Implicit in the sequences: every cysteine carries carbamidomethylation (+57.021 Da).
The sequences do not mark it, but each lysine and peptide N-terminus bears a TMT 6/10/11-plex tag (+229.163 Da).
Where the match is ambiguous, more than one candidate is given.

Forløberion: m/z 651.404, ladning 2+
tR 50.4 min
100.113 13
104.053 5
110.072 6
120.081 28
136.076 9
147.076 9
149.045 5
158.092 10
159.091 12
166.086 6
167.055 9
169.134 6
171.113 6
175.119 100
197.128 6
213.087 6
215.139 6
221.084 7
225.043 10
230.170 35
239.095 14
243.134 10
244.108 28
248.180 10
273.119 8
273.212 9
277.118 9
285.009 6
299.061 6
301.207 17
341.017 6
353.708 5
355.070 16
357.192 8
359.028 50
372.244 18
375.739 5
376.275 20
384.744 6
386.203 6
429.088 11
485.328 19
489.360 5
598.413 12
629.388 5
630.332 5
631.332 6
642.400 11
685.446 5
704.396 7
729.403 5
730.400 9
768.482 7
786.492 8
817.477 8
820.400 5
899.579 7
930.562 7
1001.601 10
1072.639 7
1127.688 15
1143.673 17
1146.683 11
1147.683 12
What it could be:
- AAIISTLLDR | 0.99
Molecular formula: C55[13C]4H105N14[15N]O17
Intensity explained: 42%
Cleavages seen: 8 of 9
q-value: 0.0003
Termini: one end was not made by the enzyme
Assigned peaks: y1 = 175.119, y6 = 704.396, y7 = 817.477, y8 = 930.562, y9 = 1001.601, b1 = 301.207, b2 = 372.244, b3 = 485.328, b4 = 598.413, b5 = 685.446, b6 = 786.492, b7 = 899.579, b9 = 1127.688, y1-NH3 = 158.092, y2-NH3 = 273.119, y3-NH3 = 386.203, b6-H2O = 768.482, a1 = 273.212, prec-H2O++ = 642.400, cleaved tag = 230.170

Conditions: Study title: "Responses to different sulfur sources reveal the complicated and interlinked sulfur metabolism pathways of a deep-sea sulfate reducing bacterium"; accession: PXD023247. The specimen is from Oceanidesulfovibrio marinus. Experimental condition: run type: fraction series; strain: CS1; material: cells. The digest was prepared with trypsin. MS/MS on Q Exactive Plus, fragmentation by HCD.